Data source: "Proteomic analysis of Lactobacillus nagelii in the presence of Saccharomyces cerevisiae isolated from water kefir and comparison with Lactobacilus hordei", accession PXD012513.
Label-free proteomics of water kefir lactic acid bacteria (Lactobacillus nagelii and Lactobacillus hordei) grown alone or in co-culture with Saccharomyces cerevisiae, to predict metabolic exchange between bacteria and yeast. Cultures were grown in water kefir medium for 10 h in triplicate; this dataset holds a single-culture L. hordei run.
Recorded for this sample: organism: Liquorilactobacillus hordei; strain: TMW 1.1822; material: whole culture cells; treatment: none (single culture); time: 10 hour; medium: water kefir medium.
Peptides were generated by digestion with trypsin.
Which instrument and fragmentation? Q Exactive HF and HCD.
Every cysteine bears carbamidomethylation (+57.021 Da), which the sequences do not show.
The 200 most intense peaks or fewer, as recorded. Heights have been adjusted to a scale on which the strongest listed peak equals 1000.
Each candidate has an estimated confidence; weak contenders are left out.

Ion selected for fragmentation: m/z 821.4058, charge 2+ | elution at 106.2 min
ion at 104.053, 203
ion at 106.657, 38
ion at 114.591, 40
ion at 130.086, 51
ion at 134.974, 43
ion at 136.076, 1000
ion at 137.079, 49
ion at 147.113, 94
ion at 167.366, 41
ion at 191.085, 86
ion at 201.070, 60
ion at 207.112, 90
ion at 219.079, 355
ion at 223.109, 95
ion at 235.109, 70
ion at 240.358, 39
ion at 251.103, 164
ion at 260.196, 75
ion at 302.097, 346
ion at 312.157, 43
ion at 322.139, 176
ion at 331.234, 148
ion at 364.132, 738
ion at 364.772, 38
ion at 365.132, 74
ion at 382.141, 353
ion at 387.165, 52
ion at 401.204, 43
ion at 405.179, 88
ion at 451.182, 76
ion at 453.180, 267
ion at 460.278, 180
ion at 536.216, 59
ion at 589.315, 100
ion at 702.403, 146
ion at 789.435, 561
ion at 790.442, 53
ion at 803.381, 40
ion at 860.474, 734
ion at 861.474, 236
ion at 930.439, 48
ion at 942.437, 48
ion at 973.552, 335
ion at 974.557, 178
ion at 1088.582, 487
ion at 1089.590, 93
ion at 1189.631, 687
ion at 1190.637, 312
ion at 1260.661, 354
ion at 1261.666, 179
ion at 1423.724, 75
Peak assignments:
mz,ion
104.053,immonium M
130.086,y1-NH3
136.076,immonium Y
137.079,immonium Y 13C
147.113,y1
191.085,a2
201.070,b2-H2O
207.112,internal YA-CO
219.079,b2
223.109,internal SY-CO
235.109,internal YA
251.103,internal SY
260.196,y2
322.139,internal SYA
331.234,y3
364.132,b3-H2O
365.132,b3-H2O 13C
382.141,b3
401.204,internal ATDL
451.182,internal YATD
453.180,b4
460.278,y4
536.216,b5-H2O
589.315,y5
702.403,y6
789.435,y7
790.442,y7 13C
860.474,y8
861.474,y8 13C
973.552,y9
974.557,y9 13C
1088.582,y10
1089.590,y10 13C
1189.631,y11
1190.637,y11 13C
1260.661,y12
1261.666,y12 13C
1423.724,y13
Interpretation: MSYATDLASLEEAIK
Reliability: near certain, 99%
Close rivals: nothing close
Monoisotopic mass: 1640.7967 Da | Error: +0.2 ppm | Intensity explained: 91% | Neutral mass: 1640.797 Da | Order not fixed by the main ion series: M1-S2